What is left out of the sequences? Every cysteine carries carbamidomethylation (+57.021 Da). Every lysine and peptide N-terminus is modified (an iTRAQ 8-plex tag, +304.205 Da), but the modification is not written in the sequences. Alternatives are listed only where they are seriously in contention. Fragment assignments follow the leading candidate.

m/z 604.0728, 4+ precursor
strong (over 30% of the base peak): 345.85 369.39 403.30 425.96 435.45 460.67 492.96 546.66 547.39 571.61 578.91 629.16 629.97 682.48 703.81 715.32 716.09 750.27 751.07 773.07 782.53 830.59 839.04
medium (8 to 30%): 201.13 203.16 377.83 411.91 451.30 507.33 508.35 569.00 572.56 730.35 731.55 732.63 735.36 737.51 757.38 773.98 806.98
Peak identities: b1++ at 369.39 | y3++ at 377.83 | b2++ at 425.96 | y4++ at 435.45 | y5++ at 492.96 | b3++ at 507.33 | y7++ at 578.91 | b7++ at 715.32 | b1 at 737.51 | b8++ at 773.07 | y10++ at 782.53 | b9++ at 830.59 | y11++ at 839.04
Best match: KIYEDGDDDM(+15.99)KR
Match probability: 99%
Mods: oxidation on M10 | Elemental formula: C82[13C]21H169N26[15N]3O34S | Share of listed intensity explained: 39% | Bond coverage: 7 of 11 | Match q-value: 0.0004 | From protein: Calcyclin-binding protein (Cacybp, Q6AYK6) | Residues: 198-209 | Neutral mass: 2412.262 Da | Order taken from the database: E4-D5, G6-D7, M10-R12

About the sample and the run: Sample species: Rattus rattus. Experimental condition: material: INS-1E insulinoma cells; strain: INS-1E. Digest: trypsin. The instrument was LTQ Orbitrap Velos, and the fragmentation method was CID. Fragment m/z values are accurate only to about 0.5.